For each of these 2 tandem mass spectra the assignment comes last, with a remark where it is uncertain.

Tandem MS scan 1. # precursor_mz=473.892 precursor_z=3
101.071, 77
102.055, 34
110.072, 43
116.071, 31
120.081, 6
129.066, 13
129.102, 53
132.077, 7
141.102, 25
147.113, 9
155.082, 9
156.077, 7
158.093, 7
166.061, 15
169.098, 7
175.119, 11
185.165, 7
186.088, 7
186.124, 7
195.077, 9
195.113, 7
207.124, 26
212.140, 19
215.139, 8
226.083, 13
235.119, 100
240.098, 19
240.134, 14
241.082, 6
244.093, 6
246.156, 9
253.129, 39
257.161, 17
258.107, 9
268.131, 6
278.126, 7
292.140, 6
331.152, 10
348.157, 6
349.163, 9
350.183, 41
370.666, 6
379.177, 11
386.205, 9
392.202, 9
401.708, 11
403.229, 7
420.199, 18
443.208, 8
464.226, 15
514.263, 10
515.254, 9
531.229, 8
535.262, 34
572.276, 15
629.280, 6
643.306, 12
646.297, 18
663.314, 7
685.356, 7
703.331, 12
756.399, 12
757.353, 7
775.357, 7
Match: [Carbamidomethyl]-AKEQENQANPHP 50%; alternatively AK[Carbamidomethyl]EQENQANPHP 40%
The site of the modification is ambiguous.
Assignments, assuming the first:
116.071  y1
253.129  y2
350.183  y3
464.226  y4
535.262  y5
663.314  y6
129.066  b1
257.161  b2
386.205  b3
514.263  b4
643.306  b5
757.353  b6
379.177  b6++
443.208  b7++
235.119  y2-H2O
240.134  b2-NH3
120.081  b2-H2O++
370.666  b6-NH3++
101.071  a1
158.093  int. AN-CO
186.088  int. AN
226.083  int. EN-H2O
240.098  int. EQ-H2O
244.093  int. EN
258.107  int. EQ
349.163  int. NPH
420.199  int. ANPH
102.055  immonium E
110.072  immonium H

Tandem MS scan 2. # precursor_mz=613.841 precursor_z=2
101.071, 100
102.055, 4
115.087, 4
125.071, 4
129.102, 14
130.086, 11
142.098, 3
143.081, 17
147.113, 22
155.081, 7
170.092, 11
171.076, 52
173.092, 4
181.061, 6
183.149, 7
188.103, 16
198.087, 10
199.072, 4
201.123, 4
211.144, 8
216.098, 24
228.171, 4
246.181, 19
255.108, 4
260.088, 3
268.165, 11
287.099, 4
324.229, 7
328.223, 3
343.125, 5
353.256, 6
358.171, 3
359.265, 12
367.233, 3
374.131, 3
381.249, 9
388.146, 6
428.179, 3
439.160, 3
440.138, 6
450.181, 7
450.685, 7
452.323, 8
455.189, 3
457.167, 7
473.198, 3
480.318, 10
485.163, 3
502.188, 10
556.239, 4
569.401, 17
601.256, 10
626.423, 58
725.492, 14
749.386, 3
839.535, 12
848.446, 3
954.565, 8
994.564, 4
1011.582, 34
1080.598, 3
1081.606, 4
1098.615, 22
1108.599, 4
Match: [Carbamidomethyl]-ASGDNVGPLLVK 80%
Assignments:
147.113  y1
246.181  y2
359.265  y3
569.401  y5
626.423  y6
725.492  y7
839.535  y8
954.565  y9
1011.582  y10
1098.615  y11
216.098  b2
388.146  b4
502.188  b5
601.256  b6
129.102  y1-H2O
130.086  y1-NH3
228.171  y2-H2O
994.564  y10-NH3
1080.598  y11-H2O
198.087  b2-H2O
255.108  b3-H2O
485.163  b5-NH3
101.071  a1
188.103  a2
155.081  int. GP
183.149  int. PL-CO
211.144  int. PL
260.088  int. SGD
268.165  int. GPL
287.099  int. GDN
324.229  int. PLL
367.233  int. VGPL
374.131  int. SGDN
381.249  int. GPLL
1081.606  y11-H2O isotope

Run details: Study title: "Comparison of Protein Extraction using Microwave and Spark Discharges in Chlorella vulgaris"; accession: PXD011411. The sample originates from Chlorella vulgaris. The study compares protein extraction from the green alga Chlorella vulgaris by classical microwave treatment and by a self-developed spark discharge (plasma), and looks at protein modifications to judge which method is gentler. Proteins were recovered from the supernatant and the pellet, processed either directly after treatment or after 2 h incubation on ice. Cleaved with trypsin. The mass spectrometer used was Q Exactive, with HCD as the fragmentation method.